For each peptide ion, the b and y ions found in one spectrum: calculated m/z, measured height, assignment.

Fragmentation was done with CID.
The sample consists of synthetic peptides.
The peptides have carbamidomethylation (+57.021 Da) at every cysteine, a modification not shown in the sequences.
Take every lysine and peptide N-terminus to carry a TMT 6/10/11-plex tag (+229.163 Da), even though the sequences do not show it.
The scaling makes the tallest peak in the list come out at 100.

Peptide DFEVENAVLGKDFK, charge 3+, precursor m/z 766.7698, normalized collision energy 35
345.197 12 b1
376.276 14 y1
492.266 5 b2
498.318 4 y4++
523.344 55 y2
526.829 18 y5++
583.371 23 y6++
621.308 25 b3
632.905 12 y7++
638.371 15 y3
668.424 11 y8++
720.377 18 b4
725.445 16 y9++
789.966 5 y10++
830.969 18 b11++
839.501 26 y11++
849.419 18 b5
888.483 100 b12++
904.022 10 y12++
962.017 8 b13++
963.462 13 b6
977.556 26 y13++
995.629 4 y4
1034.499 34 b7
1052.651 19 y5
1133.568 16 b8
1165.734 14 y6
1246.652 6 b9
1264.803 3 y7
1303.673 2 b10

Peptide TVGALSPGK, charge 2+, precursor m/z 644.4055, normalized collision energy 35
331.218 23 b1
376.276 11 y1
430.286 20 b2
433.297 3 y2
487.308 16 b3
530.350 100 y3
558.345 37 b4
617.382 60 y4
671.429 44 b5
730.466 25 y5
758.461 54 b6
801.503 10 y6
858.525 37 y7
912.535 3 b8
957.593 20 y8

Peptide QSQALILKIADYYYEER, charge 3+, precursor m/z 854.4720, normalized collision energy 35
304.162 11 y2
358.229 7 b1
433.204 5 y3
445.261 4 b2
519.214 1 y7++
573.319 7 b3
596.267 4 y4
611.275 1 y9++
644.357 12 b4
670.937 33 b8++
727.479 16 b9++
757.441 17 b5
759.331 10 y5
762.997 24 b10++
789.904 14 y10++
820.511 100 b11++
846.446 5 y11++
870.525 12 b6
902.043 9 b12++
902.988 16 y12++
922.394 73 y6
959.530 7 y13++
983.609 28 b7
995.048 3 y14++
1037.421 13 y7
1059.078 3 y15++
1065.106 9 b14++
1102.594 24 y16++
1108.458 14 y8
1129.627 51 b15++
1194.149 19 b16++
1221.542 11 y9
1578.800 2 y10
1691.884 1 y11

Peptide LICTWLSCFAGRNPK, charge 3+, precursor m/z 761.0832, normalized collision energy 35
343.254 32 b1
376.276 22 y1
400.751 4 y5++
436.269 3 y6++
456.338 26 b2
473.328 42 y2
509.803 5 y7++
587.371 24 y3
589.819 7 y8++
616.369 14 b3
633.335 17 y9++
689.877 18 y10++
717.417 30 b4
743.473 13 y4
782.916 20 y11++
800.494 10 y5
833.440 28 y12++
847.939 35 b12++
871.531 7 y6
903.496 21 b5
904.961 35 b13++
913.456 45 y13++
953.487 6 b14++
969.998 100 y14++
1016.580 16 b6
1018.600 9 y7
1103.612 7 b7
1178.630 6 y8
1263.643 3 b8
1265.662 10 y9
1378.746 3 y10
1410.711 3 b9
1481.748 3 b10
1538.770 2 b11
1564.826 2 y11
1694.871 2 b12
1808.914 1 b13

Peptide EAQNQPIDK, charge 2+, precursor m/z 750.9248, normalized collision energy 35
359.213 18 b1
376.276 81 y1
430.250 10 b2
491.303 16 y2
536.303 2 y7++
558.308 21 b3
604.387 10 y3
672.351 32 b4
701.440 92 y4
800.410 70 b5
829.498 4 y5
897.463 4 b6
943.541 19 y6
1010.547 18 b7
1071.600 4 y7
1125.574 100 b8
1142.637 22 y8

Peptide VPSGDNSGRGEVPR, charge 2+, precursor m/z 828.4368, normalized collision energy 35
272.172 6 y2
329.239 53 b1
371.240 23 y3
426.291 2 b2
486.254 14 y9++
500.283 2 y4
513.323 3 b3
550.288 2 b9++
557.304 19 y5
570.345 3 b4
572.279 1 y11++
578.799 2 b10++
615.795 2 y12++
643.320 15 b11++
664.321 40 y13++
685.372 100 b5
692.855 14 b12++
713.405 5 y6
741.381 30 b13++
770.427 6 y7
799.415 12 b6
857.459 6 y8
886.447 3 b7
943.468 2 b8
971.502 82 y9
1086.529 1 y10
1099.569 9 b9
1156.591 2 b10
1285.633 33 b11
1327.635 26 y13
1384.702 10 b12
1481.755 5 b13

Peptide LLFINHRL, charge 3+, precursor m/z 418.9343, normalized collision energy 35
213.135 8 y3++
270.156 24 y4++
288.203 8 y2
326.698 24 y5++
343.254 5 b1
400.232 8 y6++
425.262 23 y3
456.338 40 b2
484.300 5 b6++
539.305 95 y4
562.351 3 b7++
603.407 100 b3
652.389 12 y5
716.491 13 b4
830.534 3 b5